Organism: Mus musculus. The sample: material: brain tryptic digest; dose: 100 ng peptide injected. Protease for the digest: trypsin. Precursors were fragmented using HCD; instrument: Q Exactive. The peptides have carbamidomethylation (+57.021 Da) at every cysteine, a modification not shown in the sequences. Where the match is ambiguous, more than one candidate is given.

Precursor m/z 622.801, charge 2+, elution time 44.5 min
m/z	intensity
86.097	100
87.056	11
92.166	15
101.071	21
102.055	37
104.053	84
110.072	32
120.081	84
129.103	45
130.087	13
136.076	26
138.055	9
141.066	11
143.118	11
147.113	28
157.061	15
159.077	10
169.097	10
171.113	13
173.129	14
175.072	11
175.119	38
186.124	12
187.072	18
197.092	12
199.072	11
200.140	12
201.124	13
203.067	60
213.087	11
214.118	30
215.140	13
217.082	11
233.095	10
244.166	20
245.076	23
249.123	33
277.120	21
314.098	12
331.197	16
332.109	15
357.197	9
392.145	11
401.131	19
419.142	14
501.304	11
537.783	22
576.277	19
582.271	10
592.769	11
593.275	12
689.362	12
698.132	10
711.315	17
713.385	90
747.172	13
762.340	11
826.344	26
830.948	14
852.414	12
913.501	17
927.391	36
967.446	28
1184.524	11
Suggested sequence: SDESLPDGLSPK [very high]
Molecular formula: C52H85N13O22 | Share of listed intensity explained: 36% | Protein match: RING finger protein 214 (Rnf214, Q8BFU3) | Species: Mus musculus | Precursor neutral mass: 1243.587 Da | Residues the ladder does not order: S1-D2, P6-D7, G8-L9
Assignments: 147.113 = y1 +K, 244.166 = y2 +P, 331.197 = y3 +S, 501.304 = y5 +GL, 713.385 = y7 +PD, 357.197 = y7++, 913.501 = y9 +SL, 203.067 = b2 +SD, 332.109 = b3 +E, 419.142 = b4 +S, 129.103 = y1-H2O, 130.087 = y1-NH3, 314.098 = b3-H2O, 401.131 = b4-H2O, 175.072 = a2, 86.097 = Imm-L/I, 102.055 = Imm-E
Probable second peptide in the scan: ADMTDEEFMR, 2+, precursor 622.75. Ions: 175.119 = y1, 187.072 = b2, 582.271 = y4, 711.315 = y5, 826.344 = y6, 927.391 = y7